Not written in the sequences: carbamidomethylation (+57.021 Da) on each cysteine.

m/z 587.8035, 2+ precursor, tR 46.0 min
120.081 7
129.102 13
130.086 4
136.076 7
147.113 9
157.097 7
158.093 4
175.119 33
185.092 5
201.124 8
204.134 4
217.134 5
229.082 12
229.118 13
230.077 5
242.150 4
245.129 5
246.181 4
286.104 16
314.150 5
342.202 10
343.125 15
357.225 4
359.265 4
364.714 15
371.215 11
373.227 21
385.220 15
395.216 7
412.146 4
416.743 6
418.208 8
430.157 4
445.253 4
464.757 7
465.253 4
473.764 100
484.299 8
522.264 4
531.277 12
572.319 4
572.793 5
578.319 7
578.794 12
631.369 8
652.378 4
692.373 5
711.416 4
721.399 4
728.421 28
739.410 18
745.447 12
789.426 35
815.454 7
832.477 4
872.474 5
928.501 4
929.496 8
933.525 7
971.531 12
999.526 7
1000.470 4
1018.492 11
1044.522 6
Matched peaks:
| m/z | ion |
|---|---|
| 175.12 | y1 |
| 745.45 | y6 |
| 373.23 | y6(2+) |
| 832.48 | y7 |
| 416.74 | y7(2+) |
| 445.25 | y8(2+) |
| 473.76 | y9(2+) |
| 531.28 | y10(2+) |
| 229.08 | b2 |
| 286.10 | b3 |
| 343.13 | b4 |
| 430.16 | b5 |
| 158.09 | y1-NH3 |
| 371.22 | y3-NH3 |
| 484.30 | y4-NH3 |
| 631.37 | y5-NH3 |
| 728.42 | y6-NH3 |
| 364.71 | y6-NH3(2+) |
| 815.45 | y7-NH3 |
| 872.47 | y8-NH3 |
| 929.50 | y9-NH3 |
| 464.76 | y9-H2O(2+) |
| 465.25 | y9-NH3(2+) |
| 1044.52 | y10-NH3 |
| 412.15 | b5-H2O |
| 578.79 | precursor-H2O(2+) |
| 157.10 | int. SP-CO |
| 185.09 | int. SP |
| 217.13 | int. PF-CO |
| 230.08 | int. DGG |
| 245.13 | int. PF |
| 120.08 | imm(F) |
First choice: [+42.0106]-ADGGSPFLGRR [99%]
Molecular formula: C50H79N17O16
Precursor mass error: +2.9 ppm
Explained intensity: 61%
Bond coverage: 6 of 10
Protein: Vinexin (SORBS3, O60504)
Order taken from the database: P6-R10

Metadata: Derived from Homo sapiens. Experimental condition: clinical group: histologically normal; time: fetal; material: gut; extract: basic reversed-phase peptide fractionation; method: basic reversed-phase fractionation, LTQ Orbitrap Elite; fraction: 06. MS/MS fragmentation: HCD.